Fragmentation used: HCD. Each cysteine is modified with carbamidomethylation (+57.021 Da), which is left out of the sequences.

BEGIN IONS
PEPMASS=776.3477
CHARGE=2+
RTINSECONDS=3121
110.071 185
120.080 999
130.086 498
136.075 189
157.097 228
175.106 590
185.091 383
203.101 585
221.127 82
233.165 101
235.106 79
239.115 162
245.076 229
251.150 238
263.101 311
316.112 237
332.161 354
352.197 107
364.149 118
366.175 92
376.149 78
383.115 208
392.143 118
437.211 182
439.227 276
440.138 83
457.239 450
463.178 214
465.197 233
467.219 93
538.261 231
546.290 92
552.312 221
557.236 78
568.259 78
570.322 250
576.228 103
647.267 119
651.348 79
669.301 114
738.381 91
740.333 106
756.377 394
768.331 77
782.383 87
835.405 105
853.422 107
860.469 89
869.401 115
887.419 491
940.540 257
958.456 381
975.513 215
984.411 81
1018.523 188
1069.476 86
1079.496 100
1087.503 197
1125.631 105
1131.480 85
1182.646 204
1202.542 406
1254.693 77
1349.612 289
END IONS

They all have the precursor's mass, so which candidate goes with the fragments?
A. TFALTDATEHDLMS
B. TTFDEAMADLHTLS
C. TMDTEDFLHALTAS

B: TTFDEAMADLHTLS. Matching the b and y ions to the spectrum gives 3 for A, 10 for B and 0 for C.

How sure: secure
Peak annotations: [(457.24, "y4"), (570.32, "y5"), (756.38, "y7"), (887.42, "y8"), (958.46, "y9"), (1087.50, "y10"), (1202.54, "y11"), (1349.61, "y12"), (203.10, "b2"), (465.20, "b4"), (439.23, "y4-H2O"), (552.31, "y5-H2O"), (738.38, "y7-H2O"), (869.40, "y8-H2O"), (185.09, "b2-H2O"), (332.16, "b3-H2O"), (576.23, "b5-H2O"), (647.27, "b6-H2O"), (175.11, "a2"), (235.11, "FD-CO internal"), (239.12, "HT internal"), (245.08, "DE internal"), (251.15, "LH internal"), (263.10, "FD internal"), (316.11, "DEA internal"), (352.20, "LHT internal"), (364.15, "TFD internal"), (366.18, "DLH internal"), (392.14, "FDE internal"), (437.21, "ADLH internal"), (463.18, "FDEA internal"), (467.22, "DLHT internal"), (110.07, "H immonium"), (120.08, "F immonium")]